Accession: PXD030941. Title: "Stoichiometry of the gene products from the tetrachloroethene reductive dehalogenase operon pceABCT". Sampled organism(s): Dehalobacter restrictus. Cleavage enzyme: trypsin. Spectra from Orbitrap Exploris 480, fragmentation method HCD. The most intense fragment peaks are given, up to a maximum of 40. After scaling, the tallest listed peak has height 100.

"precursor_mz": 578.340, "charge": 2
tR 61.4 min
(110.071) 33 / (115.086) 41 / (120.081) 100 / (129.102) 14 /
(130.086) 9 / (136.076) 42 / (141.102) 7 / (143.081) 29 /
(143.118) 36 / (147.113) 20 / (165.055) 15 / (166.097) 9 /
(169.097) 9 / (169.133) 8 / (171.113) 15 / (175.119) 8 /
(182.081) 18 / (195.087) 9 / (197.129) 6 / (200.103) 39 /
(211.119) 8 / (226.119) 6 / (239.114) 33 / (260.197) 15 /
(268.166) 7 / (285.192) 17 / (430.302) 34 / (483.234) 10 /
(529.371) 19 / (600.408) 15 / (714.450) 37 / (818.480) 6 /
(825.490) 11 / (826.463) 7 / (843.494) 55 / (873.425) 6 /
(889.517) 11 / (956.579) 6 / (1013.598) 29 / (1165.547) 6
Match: AAGLENAVGLLK (99%)
PTMs: none; Chemical formula: C51H90N14O16; Calculated monoisotopic mass: 1154.6659 Da; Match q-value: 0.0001; From protein: Methylenetetrahydrofolate--tRNA-(uracil-5-)-methyltransferase TrmFO (trmFO, A0A857DJ34); Location: 57-68; Species: Dehalobacter restrictus; Measured neutral mass: 1154.665 Da
Peak identities:
(110.071) 33 n/a / (115.086) 41 a2 / (120.081) 100 n/a / (129.102) 14 y1-H2O /
(130.086) 9 y1-NH3 / (136.076) 42 n/a / (141.102) 7 n/a / (143.081) 29 b2 /
(143.118) 36 internal GL-CO / (147.113) 20 y1 / (165.055) 15 n/a / (166.097) 9 n/a /
(169.097) 9 n/a / (169.133) 8 n/a / (171.113) 15 internal GL / (175.119) 8 n/a /
(182.081) 18 n/a / (195.087) 9 n/a / (197.129) 6 n/a / (200.103) 39 b3 /
(211.119) 8 n/a / (226.119) 6 n/a / (239.114) 33 n/a / (260.197) 15 y2 /
(268.166) 7 n/a / (285.192) 17 n/a / (430.302) 34 y4 / (483.234) 10 n/a /
(529.371) 19 y5 / (600.408) 15 y6 / (714.450) 37 y7 / (818.480) 6 n/a /
(825.490) 11 y8-H2O / (826.463) 7 y8-NH3 / (843.494) 55 y8 / (873.425) 6 n/a /
(889.517) 11 n/a / (956.579) 6 y9 / (1013.598) 29 y10 / (1165.547) 6 n/a